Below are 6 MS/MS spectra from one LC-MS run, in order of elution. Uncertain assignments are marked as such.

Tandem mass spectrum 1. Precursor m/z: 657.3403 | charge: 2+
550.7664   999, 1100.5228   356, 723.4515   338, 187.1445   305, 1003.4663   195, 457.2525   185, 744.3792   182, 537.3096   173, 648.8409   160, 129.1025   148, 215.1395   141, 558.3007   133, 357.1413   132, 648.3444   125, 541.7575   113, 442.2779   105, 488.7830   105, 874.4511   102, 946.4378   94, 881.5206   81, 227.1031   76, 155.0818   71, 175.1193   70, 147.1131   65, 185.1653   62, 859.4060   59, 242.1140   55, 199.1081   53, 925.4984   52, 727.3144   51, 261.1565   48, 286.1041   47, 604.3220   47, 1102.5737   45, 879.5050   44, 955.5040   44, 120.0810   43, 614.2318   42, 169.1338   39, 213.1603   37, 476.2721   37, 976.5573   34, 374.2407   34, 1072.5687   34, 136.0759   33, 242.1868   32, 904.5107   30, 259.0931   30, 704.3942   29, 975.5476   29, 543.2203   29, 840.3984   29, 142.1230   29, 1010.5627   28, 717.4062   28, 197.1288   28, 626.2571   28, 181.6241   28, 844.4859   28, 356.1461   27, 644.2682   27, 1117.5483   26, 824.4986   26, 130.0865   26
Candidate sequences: {"SSEEGTPALPGIR": 0.90}
Peak annotations:
550.7664   999 <unknown>, 1100.5228   356 <unknown>, 723.4515   338 <y7>, 187.1445   305 <unknown>, 1003.4663   195 <unknown>, 457.2525   185 <unknown>, 744.3792   182 <unknown>, 537.3096   173 <unknown>, 648.8409   160 <unknown>, 129.1025   148 <unknown>, 215.1395   141 <unknown>, 558.3007   133 <unknown>, 357.1413   132 <unknown>, 648.3444   125 <unknown>, 541.7575   113 <unknown>, 442.2779   105 <y4>, 488.7830   105 <unknown>, 874.4511   102 <unknown>, 946.4378   94 <unknown>, 881.5206   81 <y9>, 227.1031   76 <unknown>, 155.0818   71 <unknown>, 175.1193   70 <y1>, 147.1131   65 <unknown>, 185.1653   62 <unknown>, 859.4060   59 <unknown>, 242.1140   55 <unknown>, 199.1081   53 <unknown>, 925.4984   52 <unknown>, 727.3144   51 <unknown>, 261.1565   48 <unknown>, 286.1041   47 <b3-H2O>, 604.3220   47 <unknown>, 1102.5737   45 <unknown>, 879.5050   44 <unknown>, 955.5040   44 <unknown>, 120.0810   43 <unknown>, 614.2318   42 <unknown>, 169.1338   39 <unknown>, 213.1603   37 <unknown>, 476.2721   37 <unknown>, 976.5573   34 <unknown>, 374.2407   34 <unknown>, 1072.5687   34 <unknown>, 136.0759   33 <unknown>, 242.1868   32 <unknown>, 904.5107   30 <unknown>, 259.0931   30 <unknown>, 704.3942   29 <unknown>, 975.5476   29 <unknown>, 543.2203   29 <unknown>, 840.3984   29 <unknown>, 142.1230   29 <unknown>, 1010.5627   28 <y10>, 717.4062   28 <unknown>, 197.1288   28 <unknown>, 626.2571   28 <unknown>, 181.6241   28 <unknown>, 844.4859   28 <unknown>, 356.1461   27 <unknown>, 644.2682   27 <unknown>, 1117.5483   26 <unknown>, 824.4986   26 <y8>, 130.0865   26 <unknown>
Likely co-fragmented peptide: TLPGSDWTPNAR, charge 2, m/z 657.83; its peaks: b2 215.1395, y4 457.2525, y5 558.3007, y6 744.3792, y7 859.4060, y8 946.4378, y9 1003.4663

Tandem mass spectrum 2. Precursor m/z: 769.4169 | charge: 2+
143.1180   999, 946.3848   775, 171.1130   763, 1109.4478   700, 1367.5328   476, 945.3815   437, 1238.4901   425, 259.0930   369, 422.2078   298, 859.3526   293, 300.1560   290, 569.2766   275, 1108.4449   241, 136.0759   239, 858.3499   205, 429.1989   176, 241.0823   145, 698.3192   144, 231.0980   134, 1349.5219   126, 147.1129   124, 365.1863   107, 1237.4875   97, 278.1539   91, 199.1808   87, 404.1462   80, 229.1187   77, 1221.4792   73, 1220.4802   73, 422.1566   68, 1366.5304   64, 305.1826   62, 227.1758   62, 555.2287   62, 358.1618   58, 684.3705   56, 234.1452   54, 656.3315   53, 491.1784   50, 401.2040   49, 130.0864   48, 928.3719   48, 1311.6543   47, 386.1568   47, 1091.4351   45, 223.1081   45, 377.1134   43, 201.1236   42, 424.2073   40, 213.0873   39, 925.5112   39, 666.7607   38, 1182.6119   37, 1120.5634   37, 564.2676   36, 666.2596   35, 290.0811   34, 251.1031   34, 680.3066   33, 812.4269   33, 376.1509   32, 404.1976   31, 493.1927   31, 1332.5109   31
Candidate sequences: {"LLEEQLQHEIASK": 0.90}
Peak annotations:
143.1180   999 <unknown>, 946.3848   775 <unknown>, 171.1130   763 <unknown>, 1109.4478   700 <unknown>, 1367.5328   476 <unknown>, 945.3815   437 <unknown>, 1238.4901   425 <unknown>, 259.0930   369 <unknown>, 422.2078   298 <unknown>, 859.3526   293 <unknown>, 300.1560   290 <unknown>, 569.2766   275 <unknown>, 1108.4449   241 <unknown>, 136.0759   239 <unknown>, 858.3499   205 <unknown>, 429.1989   176 <unknown>, 241.0823   145 <unknown>, 698.3192   144 <unknown>, 231.0980   134 <unknown>, 1349.5219   126 <unknown>, 147.1129   124 <y1>, 365.1863   107 <unknown>, 1237.4875   97 <unknown>, 278.1539   91 <unknown>, 199.1808   87 <a2>, 404.1462   80 <unknown>, 229.1187   77 <unknown>, 1221.4792   73 <unknown>, 1220.4802   73 <unknown>, 422.1566   68 <unknown>, 1366.5304   64 <unknown>, 305.1826   62 <y3>, 227.1758   62 <b2>, 555.2287   62 <unknown>, 358.1618   58 <unknown>, 684.3705   56 <y6>, 234.1452   54 <y2>, 656.3315   53 <y11(2+)>, 491.1784   50 <unknown>, 401.2040   49 <unknown>, 130.0864   48 <y1-NH3>, 928.3719   48 <unknown>, 1311.6543   47 <y11>, 386.1568   47 <unknown>, 1091.4351   45 <unknown>, 223.1081   45 <unknown>, 377.1134   43 <unknown>, 201.1236   42 <unknown>, 424.2073   40 <unknown>, 213.0873   39 <unknown>, 925.5112   39 <y8>, 666.7607   38 <unknown>, 1182.6119   37 <y10>, 1120.5634   37 <b9>, 564.2676   36 <unknown>, 666.2596   35 <unknown>, 290.0811   34 <unknown>, 251.1031   34 <unknown>, 680.3066   33 <unknown>, 812.4269   33 <y7>, 376.1509   32 <unknown>, 404.1976   31 <unknown>, 493.1927   31 <unknown>, 1332.5109   31 <unknown>

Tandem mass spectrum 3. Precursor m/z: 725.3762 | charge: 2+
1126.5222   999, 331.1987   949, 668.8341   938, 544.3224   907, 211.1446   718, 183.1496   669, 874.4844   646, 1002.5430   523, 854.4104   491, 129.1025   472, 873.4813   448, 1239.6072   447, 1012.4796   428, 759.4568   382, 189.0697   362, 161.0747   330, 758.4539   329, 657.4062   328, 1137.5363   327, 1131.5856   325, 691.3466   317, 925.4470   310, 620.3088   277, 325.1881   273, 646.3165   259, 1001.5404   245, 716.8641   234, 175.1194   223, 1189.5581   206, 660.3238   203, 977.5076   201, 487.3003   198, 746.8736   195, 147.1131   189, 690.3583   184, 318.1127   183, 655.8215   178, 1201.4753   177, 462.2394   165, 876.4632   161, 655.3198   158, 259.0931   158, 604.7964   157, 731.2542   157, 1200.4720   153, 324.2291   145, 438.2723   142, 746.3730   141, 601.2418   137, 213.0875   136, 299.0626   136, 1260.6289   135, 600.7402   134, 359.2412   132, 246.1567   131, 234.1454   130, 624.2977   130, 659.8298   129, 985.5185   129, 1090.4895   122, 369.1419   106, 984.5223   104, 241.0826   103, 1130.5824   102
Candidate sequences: {"LPINSAYAGTMPSK": 0.99}
Peak annotations:
1126.5222   999 <y11>, 331.1987   949 <y3>, 668.8341   938 <y13(2+)>, 544.3224   907 <unknown>, 211.1446   718 <b2>, 183.1496   669 <a2>, 874.4844   646 <unknown>, 1002.5430   523 <unknown>, 854.4104   491 <y8>, 129.1025   472 <y1-H2O>, 873.4813   448 <unknown>, 1239.6072   447 <y12>, 1012.4796   428 <y10>, 759.4568   382 <unknown>, 189.0697   362 <unknown>, 161.0747   330 <unknown>, 758.4539   329 <unknown>, 657.4062   328 <unknown>, 1137.5363   327 <unknown>, 1131.5856   325 <unknown>, 691.3466   317 <y7>, 925.4470   310 <y9>, 620.3088   277 <y6>, 325.1881   273 <int(PIN)>, 646.3165   259 <int(PINSAY)>, 1001.5404   245 <unknown>, 716.8641   234 <prec-NH3(2+)>, 175.1194   223 <unknown>, 1189.5581   206 <unknown>, 660.3238   203 <y13-NH3(2+)>, 977.5076   201 <unknown>, 487.3003   198 <unknown>, 746.8736   195 <unknown>, 147.1131   189 <y1>, 690.3583   184 <unknown>, 318.1127   183 <unknown>, 655.8215   178 <unknown>, 1201.4753   177 <unknown>, 462.2394   165 <y4>, 876.4632   161 <unknown>, 655.3198   158 <unknown>, 259.0931   158 <unknown>, 604.7964   157 <unknown>, 731.2542   157 <unknown>, 1200.4720   153 <unknown>, 324.2291   145 <b3>, 438.2723   142 <b4>, 746.3730   141 <unknown>, 601.2418   137 <unknown>, 213.0875   136 <unknown>, 299.0626   136 <unknown>, 1260.6289   135 <unknown>, 600.7402   134 <unknown>, 359.2412   132 <unknown>, 246.1567   131 <unknown>, 234.1454   130 <y2>, 624.2977   130 <unknown>, 659.8298   129 <y13-H2O(2+)>, 985.5185   129 <unknown>, 1090.4895   122 <unknown>, 369.1419   106 <unknown>, 984.5223   104 <unknown>, 241.0826   103 <unknown>, 1130.5824   102 <unknown>
Likely co-fragmented peptide: GMEEQDTLGGALAR, charge 2, m/z 724.35; its peaks: y1 175.1194, b2 189.0697, y2 246.1567, b3 318.1127, y3 359.2412, y5 487.3003, y6 544.3224, y7 657.4062, y8 758.4539, y9 873.4813, y10 1001.5404, y11 1130.5824

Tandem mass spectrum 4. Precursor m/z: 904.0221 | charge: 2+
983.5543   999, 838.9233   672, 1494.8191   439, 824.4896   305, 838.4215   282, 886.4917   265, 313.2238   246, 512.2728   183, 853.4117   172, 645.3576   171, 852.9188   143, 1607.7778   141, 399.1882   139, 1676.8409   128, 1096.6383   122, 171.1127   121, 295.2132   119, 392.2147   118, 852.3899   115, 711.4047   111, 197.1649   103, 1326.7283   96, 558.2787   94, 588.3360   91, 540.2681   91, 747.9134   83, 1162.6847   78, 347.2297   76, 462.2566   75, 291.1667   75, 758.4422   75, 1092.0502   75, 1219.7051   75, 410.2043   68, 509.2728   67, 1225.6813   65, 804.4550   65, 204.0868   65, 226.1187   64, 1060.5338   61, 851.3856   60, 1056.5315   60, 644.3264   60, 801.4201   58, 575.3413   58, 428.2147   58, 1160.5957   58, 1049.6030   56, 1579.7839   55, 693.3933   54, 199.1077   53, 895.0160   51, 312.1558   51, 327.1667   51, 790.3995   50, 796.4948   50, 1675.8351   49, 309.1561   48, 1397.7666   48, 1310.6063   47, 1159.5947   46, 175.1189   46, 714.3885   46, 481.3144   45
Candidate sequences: {"KALPATEIPGALGPVTSGK": 0.99}
Peak annotations:
983.5543   999 <y11>, 838.9233   672 <unknown>, 1494.8191   439 <y16>, 824.4896   305 <b8>, 838.4215   282 <unknown>, 886.4917   265 <unknown>, 313.2238   246 <b3>, 512.2728   183 <int(PATEI)>, 853.4117   172 <unknown>, 645.3576   171 <y7>, 852.9188   143 <unknown>, 1607.7778   141 <unknown>, 399.1882   139 <int(PATE)>, 1676.8409   128 <unknown>, 1096.6383   122 <y12>, 171.1127   121 <int(LG)>, 295.2132   119 <b3-H2O>, 392.2147   118 <y4>, 852.3899   115 <unknown>, 711.4047   111 <b7>, 197.1649   103 <unknown>, 1326.7283   96 <y14>, 558.2787   94 <unknown>, 588.3360   91 <y6>, 540.2681   91 <unknown>, 747.9134   83 <y16(2+)>, 1162.6847   78 <b12>, 347.2297   76 <unknown>, 462.2566   75 <unknown>, 291.1667   75 <y3>, 758.4422   75 <y8>, 1092.0502   75 <unknown>, 1219.7051   75 <b13>, 410.2043   68 <unknown>, 509.2728   67 <unknown>, 1225.6813   65 <y13>, 804.4550   65 <y17(2+)>, 204.0868   65 <unknown>, 226.1187   64 <int(PGA)>, 1060.5338   61 <unknown>, 851.3856   60 <unknown>, 1056.5315   60 <unknown>, 644.3264   60 <unknown>, 801.4201   58 <unknown>, 575.3413   58 <unknown>, 428.2147   58 <unknown>, 1160.5957   58 <unknown>, 1049.6030   56 <b11>, 1579.7839   55 <unknown>, 693.3933   54 <b7-H2O>, 199.1077   53 <unknown>, 895.0160   51 <prec-H2O(2+)>, 312.1558   51 <unknown>, 327.1667   51 <unknown>, 790.3995   50 <unknown>, 796.4948   50 <a8>, 1675.8351   49 <unknown>, 309.1561   48 <unknown>, 1397.7666   48 <y15>, 1310.6063   47 <unknown>, 1159.5947   46 <unknown>, 175.1189   46 <unknown>, 714.3885   46 <unknown>, 481.3144   45 <b5>

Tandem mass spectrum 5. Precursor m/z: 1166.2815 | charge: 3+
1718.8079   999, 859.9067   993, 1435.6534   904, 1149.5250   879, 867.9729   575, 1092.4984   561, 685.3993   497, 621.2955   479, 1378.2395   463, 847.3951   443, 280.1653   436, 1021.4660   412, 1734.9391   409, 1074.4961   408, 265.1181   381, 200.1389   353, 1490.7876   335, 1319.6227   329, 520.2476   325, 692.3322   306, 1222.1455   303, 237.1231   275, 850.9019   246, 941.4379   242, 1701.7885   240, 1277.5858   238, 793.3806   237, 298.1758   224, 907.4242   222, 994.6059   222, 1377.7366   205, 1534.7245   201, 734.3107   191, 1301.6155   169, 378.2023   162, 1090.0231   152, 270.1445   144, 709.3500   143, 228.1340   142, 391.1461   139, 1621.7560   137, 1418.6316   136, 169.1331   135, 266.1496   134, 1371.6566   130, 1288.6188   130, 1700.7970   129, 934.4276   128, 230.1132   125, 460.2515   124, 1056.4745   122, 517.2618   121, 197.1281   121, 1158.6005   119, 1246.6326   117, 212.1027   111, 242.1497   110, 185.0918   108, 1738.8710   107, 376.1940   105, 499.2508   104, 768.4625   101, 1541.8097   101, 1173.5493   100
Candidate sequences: {"SSIQTPEPLTPTGPDLQPPTSTEQPVIPKPTSR": 0.60}
Peak annotations:
1718.8079   999 <unknown>, 859.9067   993 <unknown>, 1435.6534   904 <unknown>, 1149.5250   879 <unknown>, 867.9729   575 <y16(2+)>, 1092.4984   561 <unknown>, 685.3993   497 <y6>, 621.2955   479 <unknown>, 1378.2395   463 <y26(2+)+i>, 847.3951   443 <unknown>, 280.1653   436 <unknown>, 1021.4660   412 <unknown>, 1734.9391   409 <y16>, 1074.4961   408 <unknown>, 265.1181   381 <unknown>, 200.1389   353 <unknown>, 1490.7876   335 <y28(2+)>, 1319.6227   329 <unknown>, 520.2476   325 <unknown>, 692.3322   306 <unknown>, 1222.1455   303 <y23(2+)>, 237.1231   275 <unknown>, 850.9019   246 <unknown>, 941.4379   242 <unknown>, 1701.7885   240 <unknown>, 1277.5858   238 <unknown>, 793.3806   237 <unknown>, 298.1758   224 <unknown>, 907.4242   222 <unknown>, 994.6059   222 <y9>, 1377.7366   205 <y26(2+)>, 1534.7245   201 <unknown>, 734.3107   191 <unknown>, 1301.6155   169 <unknown>, 378.2023   162 <unknown>, 1090.0231   152 <unknown>, 270.1445   144 <b3-H2O>, 709.3500   143 <unknown>, 228.1340   142 <unknown>, 391.1461   139 <unknown>, 1621.7560   137 <unknown>, 1418.6316   136 <unknown>, 169.1331   135 <unknown>, 266.1496   134 <unknown>, 1371.6566   130 <unknown>, 1288.6188   130 <unknown>, 1700.7970   129 <unknown>, 934.4276   128 <unknown>, 230.1132   125 <unknown>, 460.2515   124 <y4>, 1056.4745   122 <unknown>, 517.2618   121 <b5>, 197.1281   121 <unknown>, 1158.6005   119 <unknown>, 1246.6326   117 <unknown>, 212.1027   111 <unknown>, 242.1497   110 <unknown>, 185.0918   108 <unknown>, 1738.8710   107 <unknown>, 376.1940   105 <unknown>, 499.2508   104 <b5-H2O>, 768.4625   101 <unknown>, 1541.8097   101 <unknown>, 1173.5493   100 <unknown>
Likely co-fragmented peptide: NIPGFSSSGNISSAPVTYPSVGTQGANNTATGSNSR, charge 3, m/z 1166.56; its peaks: b2 228.1340, y3 376.1940, y5 520.2476, y6 621.2955, y7 692.3322, y8 793.3806, b9 847.3951, y9 907.4242, y10 1021.4660, y11 1092.4984, y12 1149.5250, y13 1277.5858, b14 1319.6227, y15 1435.6534, y16 1534.7245, y17 1621.7560, y18 1718.8079

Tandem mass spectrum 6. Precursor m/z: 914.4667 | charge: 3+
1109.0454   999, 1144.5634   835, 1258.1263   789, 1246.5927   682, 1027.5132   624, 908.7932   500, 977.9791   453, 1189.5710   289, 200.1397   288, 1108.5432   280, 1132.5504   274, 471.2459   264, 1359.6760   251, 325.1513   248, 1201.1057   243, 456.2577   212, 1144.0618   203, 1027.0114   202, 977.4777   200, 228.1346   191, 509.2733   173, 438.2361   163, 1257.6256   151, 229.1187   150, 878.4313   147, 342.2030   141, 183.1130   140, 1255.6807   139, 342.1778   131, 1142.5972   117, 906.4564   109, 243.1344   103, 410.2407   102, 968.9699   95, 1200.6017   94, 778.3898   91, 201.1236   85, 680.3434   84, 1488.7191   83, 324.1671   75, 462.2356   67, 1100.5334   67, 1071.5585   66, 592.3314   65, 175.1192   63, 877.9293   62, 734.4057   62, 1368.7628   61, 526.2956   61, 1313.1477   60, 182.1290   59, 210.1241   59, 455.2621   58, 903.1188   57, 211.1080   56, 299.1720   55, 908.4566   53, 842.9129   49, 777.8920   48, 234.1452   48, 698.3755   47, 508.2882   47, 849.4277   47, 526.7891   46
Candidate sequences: {"QVNLAYVQAAEC(+57.02)LTEPVNREPPSR": 0.90}
Peak annotations:
1109.0454   999 <unknown>, 1144.5634   835 <unknown>, 1258.1263   789 <unknown>, 1246.5927   682 <unknown>, 1027.5132   624 <unknown>, 908.7932   500 <prec-NH3(3+)>, 977.9791   453 <y17(2+)+i>, 1189.5710   289 <unknown>, 200.1397   288 <a2>, 1108.5432   280 <y19(2+)>, 1132.5504   274 <unknown>, 471.2459   264 <unknown>, 1359.6760   251 <unknown>, 325.1513   248 <b3-NH3>, 1201.1057   243 <y21(2+)+i>, 456.2577   212 <y4>, 1144.0618   203 <y20(2+)>, 1027.0114   202 <y18(2+)>, 977.4777   200 <y17(2+)>, 228.1346   191 <b2>, 509.2733   173 <b5-NH3>, 438.2361   163 <b4-NH3>, 1257.6256   151 <y22(2+)>, 229.1187   150 <unknown>, 878.4313   147 <unknown>, 342.2030   141 <unknown>, 183.1130   140 <unknown>, 1255.6807   139 <unknown>, 342.1778   131 <b3>, 1142.5972   117 <unknown>, 906.4564   109 <unknown>, 243.1344   103 <unknown>, 410.2407   102 <unknown>, 968.9699   95 <y17-NH3(2+)>, 1200.6017   94 <y21(2+)>, 778.3898   91 <y13(2+)+i>, 201.1236   85 <unknown>, 680.3434   84 <unknown>, 1488.7191   83 <unknown>, 324.1671   75 <b3-H2O>, 462.2356   67 <int(NLAY)>, 1100.5334   67 <unknown>, 1071.5585   66 <unknown>, 592.3314   65 <unknown>, 175.1192   63 <y1>, 877.9293   62 <y15(2+)>, 734.4057   62 <unknown>, 1368.7628   61 <unknown>, 526.2956   61 <b5>, 1313.1477   60 <unknown>, 182.1290   59 <unknown>, 210.1241   59 <b2-H2O>, 455.2621   58 <b4>, 903.1188   57 <unknown>, 211.1080   56 <b2-NH3>, 299.1720   55 <int(NLA)>, 908.4566   53 <prec-H2O(3+)>, 842.9129   49 <unknown>, 777.8920   48 <y13(2+)>, 234.1452   48 <unknown>, 698.3755   47 <unknown>, 508.2882   47 <b5-H2O>, 849.4277   47 <unknown>, 526.7891   46 <unknown>
Likely co-fragmented peptide: DILELGGPEGDAASGTISK, charge 2, m/z 915.46; its peaks: b2 229.1187, y2 234.1452, b3 342.2030, b4 471.2459, y6 592.3314, b7 698.3755, y8 734.4057, y9 849.4277, y10 906.4564, y12 1132.5504, y13 1189.5710, y14 1246.5927, y15 1359.6760, y16 1488.7191

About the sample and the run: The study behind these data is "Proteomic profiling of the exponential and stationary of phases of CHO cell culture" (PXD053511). The origin of the sample is Cricetulus griseus. The sample: strain: CHO-K1GS (non-antibody producing); material: cell pellet; medium: CD FortiCHO with 4 mM L-glutamine; treatment: cycloheximide before harvest; dose: 100 µg/ml for 5 min; time: 96 h (exponential phase). Enzyme: trypsin. The fragmentation method was HCD, and the measurements were made on Orbitrap Eclipse.